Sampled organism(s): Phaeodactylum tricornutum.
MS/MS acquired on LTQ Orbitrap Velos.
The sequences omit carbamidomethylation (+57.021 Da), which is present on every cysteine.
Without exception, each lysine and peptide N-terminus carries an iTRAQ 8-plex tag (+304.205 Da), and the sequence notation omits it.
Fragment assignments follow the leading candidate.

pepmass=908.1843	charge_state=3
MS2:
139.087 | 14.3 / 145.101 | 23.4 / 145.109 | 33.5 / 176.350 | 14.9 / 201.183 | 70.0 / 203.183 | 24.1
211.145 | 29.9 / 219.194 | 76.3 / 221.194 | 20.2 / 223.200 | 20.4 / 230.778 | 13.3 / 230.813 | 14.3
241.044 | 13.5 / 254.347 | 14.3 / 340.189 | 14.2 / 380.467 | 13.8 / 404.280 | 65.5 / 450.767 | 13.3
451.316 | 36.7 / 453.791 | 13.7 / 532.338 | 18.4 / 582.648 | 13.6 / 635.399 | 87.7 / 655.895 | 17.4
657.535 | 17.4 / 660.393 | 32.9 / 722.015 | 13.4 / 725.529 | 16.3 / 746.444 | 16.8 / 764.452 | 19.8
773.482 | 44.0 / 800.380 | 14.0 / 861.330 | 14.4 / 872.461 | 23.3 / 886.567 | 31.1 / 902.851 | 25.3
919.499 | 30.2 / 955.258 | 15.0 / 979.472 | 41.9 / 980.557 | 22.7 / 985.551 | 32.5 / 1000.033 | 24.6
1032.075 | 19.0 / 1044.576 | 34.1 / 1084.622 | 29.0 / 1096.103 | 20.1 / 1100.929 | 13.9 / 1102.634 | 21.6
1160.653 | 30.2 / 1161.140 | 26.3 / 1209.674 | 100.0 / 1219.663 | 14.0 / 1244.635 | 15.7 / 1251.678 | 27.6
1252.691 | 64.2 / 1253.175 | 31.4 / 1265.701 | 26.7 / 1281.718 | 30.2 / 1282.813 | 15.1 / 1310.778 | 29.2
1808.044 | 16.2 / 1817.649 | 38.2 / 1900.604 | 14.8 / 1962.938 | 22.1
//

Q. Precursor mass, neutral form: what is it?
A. 2721.531 Da, obtained as 3 × (m/z − 1.00728).

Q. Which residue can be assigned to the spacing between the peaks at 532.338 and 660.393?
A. The spacing of 128.055 matches glutamine (Q), whose residue mass is 128.059.

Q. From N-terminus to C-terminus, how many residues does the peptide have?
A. Peptide length = 16 residues.

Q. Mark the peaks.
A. 451.316 (y1+), 635.399 (y3+), 1310.778 (y7+), 655.895 (y7++), 1032.075 (y13++), 1096.103 (y14++), 404.280 (b1+), 532.338 (b2+), 660.393 (b3+), 773.482 (b4+), 886.567 (b5+), 1102.634 (b7+), 1265.701 (b8+), 1044.576 (b13++), 1084.622 (b7-H2O+)

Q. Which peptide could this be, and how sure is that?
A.
#1 VQQLISEYFGGKEPSK (99%)

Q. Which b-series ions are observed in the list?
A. b1, b2, b3, b4, b5, b7, b8 and b13.

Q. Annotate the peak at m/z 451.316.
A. Identity of m/z 451.316: y1+ - the last residue (K), charge 1+.

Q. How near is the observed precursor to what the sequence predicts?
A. A theoretical m/z of 908.1896 puts the error at -5.8 ppm.